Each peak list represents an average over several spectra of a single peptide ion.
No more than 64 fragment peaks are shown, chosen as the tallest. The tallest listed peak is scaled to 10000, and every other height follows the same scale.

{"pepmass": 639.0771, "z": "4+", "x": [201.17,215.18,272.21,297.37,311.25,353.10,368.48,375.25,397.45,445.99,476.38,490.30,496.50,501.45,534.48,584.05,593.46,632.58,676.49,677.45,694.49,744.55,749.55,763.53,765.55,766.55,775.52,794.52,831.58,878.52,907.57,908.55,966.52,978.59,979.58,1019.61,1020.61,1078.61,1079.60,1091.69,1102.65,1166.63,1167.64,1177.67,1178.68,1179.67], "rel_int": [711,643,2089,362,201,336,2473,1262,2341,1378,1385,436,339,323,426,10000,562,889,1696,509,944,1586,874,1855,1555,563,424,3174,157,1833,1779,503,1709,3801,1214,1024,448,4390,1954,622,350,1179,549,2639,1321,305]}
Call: GHRIETVPEM[+15.9949]PLVISDSAESIEK, almost certain, 99%
Elemental formula: C109H181N29O39S
Calculated mass: 2552.2792 Da
Order not shown by the fragments: G1-E5, T6-V7, A18-E19, S20-K23
Annotation: b(5)++ (297.37) | b(7)++ (397.45) | b(8)++ (445.99) | y(4) (476.38) | b(10)++ (584.05) | b(5) (593.46) | b(11)++ (632.58) | y(6) (676.49) | b(6) or y(13)++ (694.49) | y(7) (763.53) | a(7) (765.55) | b(7)-H2O (775.52) | b(14)++ (794.52) | y(8) (878.52) | b(9) (1019.61) | b(9) M+1 (1020.61) | y(10) (1078.61) | y(10) M+1 (1079.60) | b(10) (1166.63) | b(10) M+1 (1167.64) | y(11) (1177.67) | y(11) M+1 (1178.68)

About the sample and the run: The biological material was derived from Zea mays. Fragmentation was carried out by HCD. Fragment m/z values are accurate only to about 0.5.